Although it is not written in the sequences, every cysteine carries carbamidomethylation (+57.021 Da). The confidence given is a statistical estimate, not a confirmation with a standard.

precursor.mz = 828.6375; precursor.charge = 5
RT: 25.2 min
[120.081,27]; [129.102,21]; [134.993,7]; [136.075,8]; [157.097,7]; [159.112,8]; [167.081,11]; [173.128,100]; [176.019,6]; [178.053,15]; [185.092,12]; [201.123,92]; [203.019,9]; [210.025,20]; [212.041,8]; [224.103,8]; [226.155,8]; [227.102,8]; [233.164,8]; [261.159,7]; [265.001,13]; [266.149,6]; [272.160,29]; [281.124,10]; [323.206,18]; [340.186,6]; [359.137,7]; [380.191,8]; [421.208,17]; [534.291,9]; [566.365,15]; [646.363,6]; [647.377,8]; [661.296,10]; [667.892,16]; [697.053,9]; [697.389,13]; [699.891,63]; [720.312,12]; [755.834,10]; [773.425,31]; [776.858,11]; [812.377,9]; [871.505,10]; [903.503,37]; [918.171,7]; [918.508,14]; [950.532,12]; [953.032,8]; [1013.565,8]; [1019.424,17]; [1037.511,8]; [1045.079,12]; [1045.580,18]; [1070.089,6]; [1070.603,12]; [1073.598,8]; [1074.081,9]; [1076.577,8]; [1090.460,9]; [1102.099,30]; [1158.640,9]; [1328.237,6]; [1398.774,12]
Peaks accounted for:
1076.577	y9
1398.774	y12 +PPK
699.891	y12 2+
773.425	y13 2+ +F
903.503	y15 2+ +FI
953.032	y16 2+ +V
1045.079	y18 2+ +PS
697.053	y18 3+
1073.598	y19 2+ +G
1102.099	y20 2+ +G
1158.640	y21 2+ +L
1328.237	y24 2+ +PEL
918.171	y25 3+ +P
950.532	y26 3+ +P
201.123	b2 +TV
272.160	b3 +A
667.892	y12-CH4SO 2+
871.505	y15-CH4SO 2+
173.128	a2
157.097	PS-CO internal
167.081	PS-H2O internal
185.092	PS internal
226.155	KP internal
227.102	PE internal
233.164	FI-CO internal
261.159	FI internal
323.206	PPK internal
340.186	PEL internal
359.137	PTC internal
421.208	PPPE internal
534.291	PPPEL internal
647.377	PPPELL internal
661.296	PSTCSK internal
120.081	imm F
697.389	y18 3+ 13C
918.508	y25 3+ 13C
1045.580	y18 2+ 13C
Interpretation: TVAPSTCSKPTCPPPELLGGPSVFIFPPKPKDTLM(+15.99)ISR (prob. 90%)
Bonds covered: 14 of 37
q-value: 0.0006
Precursor neutral mass: 4138.151 Da

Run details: In terms of species, the sample is from Mus musculus. Recorded for this sample: material: testis lysate; treatment: immunoprecipitation with anti-SMG7. Enzyme used for proteolysis: trypsin. Instrument used: LTQ Orbitrap Elite. Fragmentation used: HCD.